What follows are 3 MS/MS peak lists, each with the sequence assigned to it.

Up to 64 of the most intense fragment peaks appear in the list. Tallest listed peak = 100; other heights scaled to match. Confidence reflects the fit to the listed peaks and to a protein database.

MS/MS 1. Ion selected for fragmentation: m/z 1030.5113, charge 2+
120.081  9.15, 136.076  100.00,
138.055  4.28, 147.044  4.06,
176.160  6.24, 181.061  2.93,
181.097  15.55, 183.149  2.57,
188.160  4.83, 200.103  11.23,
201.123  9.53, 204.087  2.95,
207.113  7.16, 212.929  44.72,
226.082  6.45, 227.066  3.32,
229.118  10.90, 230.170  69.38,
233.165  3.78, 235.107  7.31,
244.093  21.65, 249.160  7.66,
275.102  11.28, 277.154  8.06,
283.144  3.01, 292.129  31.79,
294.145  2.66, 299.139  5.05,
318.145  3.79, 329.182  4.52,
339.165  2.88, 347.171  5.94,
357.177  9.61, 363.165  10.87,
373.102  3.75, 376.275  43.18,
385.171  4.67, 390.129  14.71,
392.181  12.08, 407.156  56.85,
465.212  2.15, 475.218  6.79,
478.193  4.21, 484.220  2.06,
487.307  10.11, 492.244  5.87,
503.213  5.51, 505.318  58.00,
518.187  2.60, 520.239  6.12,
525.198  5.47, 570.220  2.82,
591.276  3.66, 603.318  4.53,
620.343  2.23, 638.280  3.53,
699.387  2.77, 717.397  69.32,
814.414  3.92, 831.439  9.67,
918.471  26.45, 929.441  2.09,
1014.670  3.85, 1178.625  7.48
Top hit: YQDLYAQFISNPDEK(tmt) - 99%
Fragment ions: 120.08: immonium F, 136.08: immonium Y, 200.10: internal-AQ, 201.12: internal-IS, 207.11: internal-YA-CO, 229.12: internal-DL, 230.17: tag ion, 235.11: internal-YA, 244.09: internal-QD, 249.16: internal-LY-CO, 275.10: b2-NH3+, 277.15: internal-LY, 292.13: b2+, 347.17: internal-AQF, 357.18: internal-QDL, 363.17: internal-YAQ, 376.28: y1+, 390.13: b3-NH3+, 392.18: internal-DLY, 407.16: b3+, 487.31: y2-H2O+, 492.24: a4+, 503.21: b4-NH3+, 505.32: y2+, 520.24: b4+, 603.32: y3-NH3+, 620.34: y3+, 699.39: y4-H2O+, 717.40: y4+, 814.41: y5-NH3+, 831.44: y5+, 918.47: y6+, 1178.63: y8+

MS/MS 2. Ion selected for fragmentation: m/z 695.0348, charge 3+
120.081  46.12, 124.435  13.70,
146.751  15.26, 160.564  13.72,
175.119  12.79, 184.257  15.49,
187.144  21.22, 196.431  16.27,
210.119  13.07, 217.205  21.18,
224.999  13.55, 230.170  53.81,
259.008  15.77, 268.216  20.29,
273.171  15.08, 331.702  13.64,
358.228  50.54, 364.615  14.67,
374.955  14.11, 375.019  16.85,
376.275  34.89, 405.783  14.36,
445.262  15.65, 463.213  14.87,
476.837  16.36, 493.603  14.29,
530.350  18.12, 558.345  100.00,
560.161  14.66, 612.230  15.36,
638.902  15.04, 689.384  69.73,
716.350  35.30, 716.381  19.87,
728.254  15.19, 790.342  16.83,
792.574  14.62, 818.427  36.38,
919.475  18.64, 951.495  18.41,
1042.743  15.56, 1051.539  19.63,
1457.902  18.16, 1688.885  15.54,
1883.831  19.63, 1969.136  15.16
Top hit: (tmt)-QSLMETLTADVEFLTR - 99%
Fragment ions: 120.08: immonium F, 175.12: y1+, 230.17: tag ion, 358.23: b1+, 445.26: b2+, 530.35: a3+, 558.35: b3+, 689.38: b4+, 818.43: b5+, 919.48: b6+, 1051.54: y9+

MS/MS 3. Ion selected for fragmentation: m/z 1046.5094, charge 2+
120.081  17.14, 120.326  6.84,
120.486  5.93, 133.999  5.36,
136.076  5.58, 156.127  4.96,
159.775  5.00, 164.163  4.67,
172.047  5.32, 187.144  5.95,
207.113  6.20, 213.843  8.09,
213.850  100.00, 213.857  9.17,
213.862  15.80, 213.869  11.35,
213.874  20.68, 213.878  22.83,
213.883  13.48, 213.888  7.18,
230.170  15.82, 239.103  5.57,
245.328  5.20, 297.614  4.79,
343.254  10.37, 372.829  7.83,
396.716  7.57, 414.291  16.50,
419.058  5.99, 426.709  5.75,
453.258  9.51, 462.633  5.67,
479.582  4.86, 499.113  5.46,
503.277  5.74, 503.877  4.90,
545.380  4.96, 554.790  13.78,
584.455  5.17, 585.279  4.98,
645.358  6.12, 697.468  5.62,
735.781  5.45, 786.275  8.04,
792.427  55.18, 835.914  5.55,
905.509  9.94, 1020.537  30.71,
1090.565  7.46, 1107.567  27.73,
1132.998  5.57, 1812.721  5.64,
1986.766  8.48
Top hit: (tmt)-LAAC(cam)FLDSMATLGMAAYG - 90%
Fragment ions: 120.08: immonium F, 136.08: immonium Y, 230.17: tag ion, 239.10: y2+, 343.25: b1+, 414.29: b2+, 645.36: b4+, 792.43: b5+, 905.51: b6+, 1020.54: b7+, 1107.57: b8+

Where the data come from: Proteolysis: trypsin. The instrument used was Q Exactive HF. These are deconvoluted peaks, so an ion of higher charge, the precursor included, can appear at its 1+ m/z.